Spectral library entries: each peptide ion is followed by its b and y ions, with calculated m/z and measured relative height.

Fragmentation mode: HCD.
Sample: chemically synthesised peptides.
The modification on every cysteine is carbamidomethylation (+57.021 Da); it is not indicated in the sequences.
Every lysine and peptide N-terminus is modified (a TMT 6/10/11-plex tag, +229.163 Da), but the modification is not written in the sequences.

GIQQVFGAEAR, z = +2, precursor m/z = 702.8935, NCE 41
175.119 75 y1
246.156 99 y2
287.192 62 b1
375.199 8 y3
400.276 50 b2
446.236 5 y4
503.257 14 y5
528.334 62 b3
650.326 18 y6
656.393 100 b4
749.394 13 y7
755.461 41 b5
877.453 11 y8
902.530 15 b6
959.551 21 b7
1005.511 15 y9
1030.588 10 b8
1118.595 6 y10
1159.631 6 b9

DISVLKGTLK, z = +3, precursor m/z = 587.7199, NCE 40
345.197 100 b1
376.276 51 y1
458.281 32 b2
489.360 23 y2
502.847 20 y5++
545.313 55 b3
557.865 23 b6++
559.389 24 y6++
586.376 11 b7++
590.407 16 y3
608.923 14 y7++
636.900 22 b8++
644.382 48 b4
647.429 78 y4
652.439 32 y8++
693.442 14 b9++
708.981 39 y9++
757.466 40 b5
1004.687 11 y5
1114.724 4 b6
1117.771 9 y6
1171.745 1 b7
1216.839 2 y7
1272.793 1 b8
1303.871 2 y8

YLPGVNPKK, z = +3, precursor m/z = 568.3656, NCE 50
376.276 42 y1
393.234 100 b1
415.797 7 y3++
472.818 4 y4++
506.318 36 b2
550.863 1 y6++
599.390 4 y7++
603.370 2 b3
660.392 12 b4
733.534 3 y2
759.460 2 b5
830.586 9 y3
873.503 3 b6
944.629 4 y4

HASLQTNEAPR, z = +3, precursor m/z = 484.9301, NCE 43
175.119 100 y1
263.153 74 b3++
272.172 61 y2
319.695 24 b4++
343.209 92 y3
383.724 26 b5++
434.248 11 b6++
472.251 42 y4
491.269 21 b7++
555.791 17 b8++
586.294 43 y5
687.342 58 y6
815.401 14 y7
928.485 17 y8

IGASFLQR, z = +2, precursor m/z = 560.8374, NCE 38
175.119 84 y1
303.178 9 y2
343.254 30 b1
400.276 13 b2
416.262 3 y3
471.313 18 b3
558.345 63 b4
563.330 5 y4
650.362 8 y5
705.413 100 b5
721.399 6 y6
778.421 79 y7
818.497 39 b6
946.556 24 b7